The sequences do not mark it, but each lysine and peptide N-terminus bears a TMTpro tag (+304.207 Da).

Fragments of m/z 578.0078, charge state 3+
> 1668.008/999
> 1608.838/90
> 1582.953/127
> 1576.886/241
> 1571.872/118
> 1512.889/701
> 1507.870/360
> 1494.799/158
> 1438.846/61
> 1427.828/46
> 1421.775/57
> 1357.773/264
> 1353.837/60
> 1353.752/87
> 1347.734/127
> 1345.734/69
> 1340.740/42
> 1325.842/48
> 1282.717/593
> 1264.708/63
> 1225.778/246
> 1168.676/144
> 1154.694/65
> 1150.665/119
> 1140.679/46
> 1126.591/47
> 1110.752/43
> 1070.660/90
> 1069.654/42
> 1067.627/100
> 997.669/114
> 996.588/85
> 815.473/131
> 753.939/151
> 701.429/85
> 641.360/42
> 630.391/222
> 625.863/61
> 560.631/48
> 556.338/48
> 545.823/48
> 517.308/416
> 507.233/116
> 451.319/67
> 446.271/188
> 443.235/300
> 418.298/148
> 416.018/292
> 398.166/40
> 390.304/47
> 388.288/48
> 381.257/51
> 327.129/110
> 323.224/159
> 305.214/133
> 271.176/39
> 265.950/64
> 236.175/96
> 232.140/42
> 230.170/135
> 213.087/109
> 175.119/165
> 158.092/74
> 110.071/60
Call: IFKIDQM(ox)GR
Estimated probability: 90%
Modifications: oxidation on M7; Elemental formula: C65[13C]14H132N16[15N]4O20S; Mass error: +1.0 ppm; Cleavages seen: 7 of 8; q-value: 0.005; Protein match: Growth hormone-inducible transmembrane protein (Ghitm, Q91VC9); Position in protein: 75-83; Observed mass: 1731.002 Da; Order not fixed by the main ion series: F2-K3
Identified fragments:
175.12: y1
232.14: y2
507.23: y4
418.30: b1
997.67: b3
1110.75: b4
1225.78: b5
1353.84: b6
158.09: y1-NH3
443.24: y4-CH4SO
390.30: a1
1325.84: a6
305.21: cleaved tag

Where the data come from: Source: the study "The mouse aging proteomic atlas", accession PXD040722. Taxon: Mus musculus. Sample conditions: strain: C57BL/6J; genotype: wild type; mixed in run: ages 6, 15, 24 and 30 months. Digested with trypsin. Acquisition was done on Orbitrap Fusion Lumos.